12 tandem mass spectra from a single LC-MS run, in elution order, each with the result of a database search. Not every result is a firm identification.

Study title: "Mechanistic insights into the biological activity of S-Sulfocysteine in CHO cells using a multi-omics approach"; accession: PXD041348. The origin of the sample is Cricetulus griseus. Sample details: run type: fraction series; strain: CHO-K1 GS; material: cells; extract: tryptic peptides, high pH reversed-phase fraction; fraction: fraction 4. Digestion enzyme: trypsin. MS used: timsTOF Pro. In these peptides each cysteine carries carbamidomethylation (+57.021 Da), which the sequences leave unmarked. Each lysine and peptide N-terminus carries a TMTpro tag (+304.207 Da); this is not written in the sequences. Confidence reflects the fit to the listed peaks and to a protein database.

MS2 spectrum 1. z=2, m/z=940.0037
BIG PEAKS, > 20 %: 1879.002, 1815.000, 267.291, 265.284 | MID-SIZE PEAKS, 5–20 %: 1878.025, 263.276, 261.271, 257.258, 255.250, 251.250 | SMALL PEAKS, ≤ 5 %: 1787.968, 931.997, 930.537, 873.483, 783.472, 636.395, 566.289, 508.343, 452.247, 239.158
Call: M[Oxidation]NPQSAFFQGK
Estimated confidence: 90%
Peak labels: 452.247 [b1]; 508.343 [y2]; 566.289 [b2]; 636.395 [y3]; 783.472 [y4]; 930.537 [y5]; 1879.002 [parent]

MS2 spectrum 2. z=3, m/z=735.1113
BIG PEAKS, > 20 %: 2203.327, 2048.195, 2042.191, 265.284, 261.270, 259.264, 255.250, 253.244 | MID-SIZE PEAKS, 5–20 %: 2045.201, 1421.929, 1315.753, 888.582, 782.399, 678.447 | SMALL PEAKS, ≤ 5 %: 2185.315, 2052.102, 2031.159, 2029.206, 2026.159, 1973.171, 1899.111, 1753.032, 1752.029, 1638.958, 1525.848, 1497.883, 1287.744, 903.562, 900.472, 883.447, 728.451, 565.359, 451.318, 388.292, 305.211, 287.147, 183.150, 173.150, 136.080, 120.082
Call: FTNDTKPIINK
Estimated confidence: 90%
Peak labels: 120.082 [imm F]; 305.211 [whole tag]; 451.318 [y1]; 565.359 [y2]; 678.447 [y3]; 782.399 [b4]; 883.447 [b5]; 888.582 [y5]; 1287.744 [a6]; 1315.753 [b6]; 1421.929 [y7]; 1638.958 [b9]; 1752.029 [y10]; 1753.032 [b10]; 2203.327 [parent]

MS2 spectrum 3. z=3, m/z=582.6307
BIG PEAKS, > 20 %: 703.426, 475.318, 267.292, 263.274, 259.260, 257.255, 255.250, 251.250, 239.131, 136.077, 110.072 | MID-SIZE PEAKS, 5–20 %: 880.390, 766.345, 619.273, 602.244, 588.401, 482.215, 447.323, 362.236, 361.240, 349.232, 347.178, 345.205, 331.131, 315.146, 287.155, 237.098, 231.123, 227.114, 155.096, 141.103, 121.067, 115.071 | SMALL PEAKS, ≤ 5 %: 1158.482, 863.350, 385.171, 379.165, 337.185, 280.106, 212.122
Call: GLIDYNFHCFR
Estimated confidence: 99%
Peak labels: 110.072 [imm H]; 136.077 [imm Y]; 362.236 [b1]; 447.323 [a2]; 475.318 [b2]; 482.215 [y3]; 588.401 [b3]; 602.244 [y4-NH3]; 619.273 [y4]; 703.426 [b4]; 766.345 [y5]; 863.350 [y6-NH3]; 880.390 [y6]; 1158.482 [y8]

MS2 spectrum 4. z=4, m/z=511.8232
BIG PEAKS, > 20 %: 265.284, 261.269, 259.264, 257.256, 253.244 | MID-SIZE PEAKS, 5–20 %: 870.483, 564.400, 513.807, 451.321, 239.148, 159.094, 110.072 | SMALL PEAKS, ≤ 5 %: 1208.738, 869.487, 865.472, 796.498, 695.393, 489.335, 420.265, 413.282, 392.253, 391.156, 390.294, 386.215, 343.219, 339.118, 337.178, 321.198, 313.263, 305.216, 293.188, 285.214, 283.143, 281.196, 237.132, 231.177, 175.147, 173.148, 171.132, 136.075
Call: SKSDPIMLLK
Estimated confidence: 75%
Peak labels: 305.216 [whole tag]; 392.253 [b1]; 451.321 [y1]; 513.807 [b4^2+]; 564.400 [y2]

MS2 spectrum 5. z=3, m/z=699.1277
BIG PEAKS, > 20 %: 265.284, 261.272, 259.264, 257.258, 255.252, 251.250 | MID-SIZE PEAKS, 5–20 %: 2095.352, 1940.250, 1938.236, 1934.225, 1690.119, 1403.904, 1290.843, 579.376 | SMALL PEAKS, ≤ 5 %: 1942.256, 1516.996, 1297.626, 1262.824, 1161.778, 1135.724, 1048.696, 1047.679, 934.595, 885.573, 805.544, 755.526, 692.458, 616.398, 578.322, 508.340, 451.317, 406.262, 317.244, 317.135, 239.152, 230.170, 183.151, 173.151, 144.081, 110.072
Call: TPIKLELIAGK
Estimated confidence: 90%
Peak labels: 406.262 [b1]; 451.317 [y1]; 508.340 [y2]; 579.376 [y3]; 616.398 [b3]; 692.458 [y4]; 805.544 [y5]; 934.595 [y6]; 1047.679 [y7]; 1048.696 [b4]; 1161.778 [b5]; 1262.824 [a6]; 1290.843 [b6]; 1403.904 [b7]; 1516.996 [b8]; 1690.119 [y10]; 2095.352 [parent]

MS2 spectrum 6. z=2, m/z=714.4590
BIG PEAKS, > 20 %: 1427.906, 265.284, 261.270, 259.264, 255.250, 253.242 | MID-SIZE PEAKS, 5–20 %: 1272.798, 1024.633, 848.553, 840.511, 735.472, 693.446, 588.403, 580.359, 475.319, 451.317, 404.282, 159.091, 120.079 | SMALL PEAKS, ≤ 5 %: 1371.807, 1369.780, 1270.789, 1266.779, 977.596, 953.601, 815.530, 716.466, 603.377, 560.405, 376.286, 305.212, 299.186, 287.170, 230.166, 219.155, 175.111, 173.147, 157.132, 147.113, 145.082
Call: VAIFIEK
Estimated confidence: 99%
Peak labels: 120.079 [imm F]; 305.212 [whole tag]; 376.286 [a1]; 404.282 [b1]; 451.317 [y1]; 475.319 [b2]; 560.405 [a3]; 580.359 [y2]; 588.403 [b3]; 693.446 [y3]; 735.472 [b4]; 840.511 [y4]; 848.553 [b5]; 953.601 [y5]; 977.596 [b6]; 1024.633 [y6]; 1427.906 [parent]

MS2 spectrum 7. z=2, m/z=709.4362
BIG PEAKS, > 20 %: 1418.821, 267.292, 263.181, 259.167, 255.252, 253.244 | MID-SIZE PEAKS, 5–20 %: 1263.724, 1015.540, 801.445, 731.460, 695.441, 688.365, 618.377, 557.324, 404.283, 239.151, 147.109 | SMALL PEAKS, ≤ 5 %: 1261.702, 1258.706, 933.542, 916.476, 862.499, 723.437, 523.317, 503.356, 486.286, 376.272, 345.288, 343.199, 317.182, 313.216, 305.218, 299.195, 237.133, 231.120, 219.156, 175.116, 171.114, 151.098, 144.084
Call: LTGFPFK
Estimated confidence: 60%
Peak labels: 695.441 [y3]; 723.437 [b4]

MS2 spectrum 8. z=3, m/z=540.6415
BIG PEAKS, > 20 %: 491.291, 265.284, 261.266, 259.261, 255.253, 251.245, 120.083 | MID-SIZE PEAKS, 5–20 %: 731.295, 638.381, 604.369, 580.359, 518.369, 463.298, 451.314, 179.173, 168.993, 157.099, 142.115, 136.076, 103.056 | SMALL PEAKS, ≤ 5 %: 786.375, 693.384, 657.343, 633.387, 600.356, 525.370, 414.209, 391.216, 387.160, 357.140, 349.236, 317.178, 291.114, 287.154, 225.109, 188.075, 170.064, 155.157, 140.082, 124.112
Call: WLFGTMEK
Estimated confidence: 90%
Peak labels: 120.083 [imm F]; 451.314 [y1]; 463.298 [a1]; 491.291 [b1]; 580.359 [y2]; 604.369 [b2]; 693.384 [y3-H2O]

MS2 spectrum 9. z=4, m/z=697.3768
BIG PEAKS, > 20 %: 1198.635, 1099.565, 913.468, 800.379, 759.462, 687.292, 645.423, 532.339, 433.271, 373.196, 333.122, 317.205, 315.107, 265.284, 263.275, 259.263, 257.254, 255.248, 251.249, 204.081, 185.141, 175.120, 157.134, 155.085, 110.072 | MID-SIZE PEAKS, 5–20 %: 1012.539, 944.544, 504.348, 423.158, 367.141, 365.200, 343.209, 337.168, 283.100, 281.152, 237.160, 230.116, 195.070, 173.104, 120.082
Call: QVINNACATQAIVSVLLNCTHR
Estimated confidence: 99%
Peak labels: 110.072 [imm H]; 175.120 [y1]; 333.122 [CAT internal]; 433.271 [b1]; 504.348 [a2]; 532.339 [b2]; 645.423 [b3]; 687.292 [y5]; 759.462 [b4]; 800.379 [y6]; 913.468 [y7]; 944.544 [b6]; 1012.539 [y8]; 1099.565 [y9]; 1198.635 [y10]

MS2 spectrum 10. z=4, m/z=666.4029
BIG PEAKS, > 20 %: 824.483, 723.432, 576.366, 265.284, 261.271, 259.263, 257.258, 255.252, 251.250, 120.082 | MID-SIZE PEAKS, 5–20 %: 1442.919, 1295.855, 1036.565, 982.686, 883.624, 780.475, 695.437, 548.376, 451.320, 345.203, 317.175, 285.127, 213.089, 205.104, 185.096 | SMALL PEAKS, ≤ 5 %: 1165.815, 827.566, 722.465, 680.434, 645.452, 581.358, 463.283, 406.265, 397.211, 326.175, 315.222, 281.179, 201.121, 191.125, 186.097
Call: TGLFTPDLAFEAIVKK
Estimated confidence: 99%
Peak labels: 120.082 [imm F]; 397.211 [PDLA internal]; 406.265 [b1]; 451.320 [y1]; 463.283 [b2]; 548.376 [a3]; 576.366 [b3]; 581.358 [y10^3+]; 695.437 [a4]; 723.432 [b4]; 824.483 [b5]; 883.624 [y2]; 982.686 [y3]; 1036.565 [b7]; 1295.855 [y6]; 1442.919 [y7]

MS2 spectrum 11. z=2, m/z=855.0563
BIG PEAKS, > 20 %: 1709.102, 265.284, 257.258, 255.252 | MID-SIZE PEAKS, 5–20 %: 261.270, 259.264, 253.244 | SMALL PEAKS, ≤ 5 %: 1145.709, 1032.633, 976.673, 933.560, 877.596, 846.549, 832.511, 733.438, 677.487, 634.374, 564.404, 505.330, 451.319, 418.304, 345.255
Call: LSEVVTVILK
Estimated confidence: 90%
Peak labels: 451.319 [y1]; 505.330 [b2]; 564.404 [y2]; 634.374 [b3]; 677.487 [y3]; 733.438 [b4]; 832.511 [b5]; 846.549 [parent-NH3^2+]; 877.596 [y5]; 933.560 [b6]; 976.673 [y6]; 1032.633 [b7]; 1145.709 [b8]; 1709.102 [parent]

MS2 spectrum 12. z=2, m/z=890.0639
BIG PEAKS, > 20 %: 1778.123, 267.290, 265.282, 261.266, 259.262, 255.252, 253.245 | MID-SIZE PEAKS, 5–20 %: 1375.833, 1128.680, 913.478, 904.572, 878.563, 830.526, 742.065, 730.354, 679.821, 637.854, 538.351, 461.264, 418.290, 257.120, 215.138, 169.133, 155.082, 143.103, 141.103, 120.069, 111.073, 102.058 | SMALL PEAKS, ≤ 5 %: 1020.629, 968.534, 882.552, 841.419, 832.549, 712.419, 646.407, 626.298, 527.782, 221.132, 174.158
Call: VLELAANILSK
Estimated confidence: 90%
Peak labels: 538.351 [y2]; 646.407 [b3]; 830.526 [b5]; 878.563 [y5]; 1020.629 [y7]; 1128.680 [b8]; 1375.833 [y10]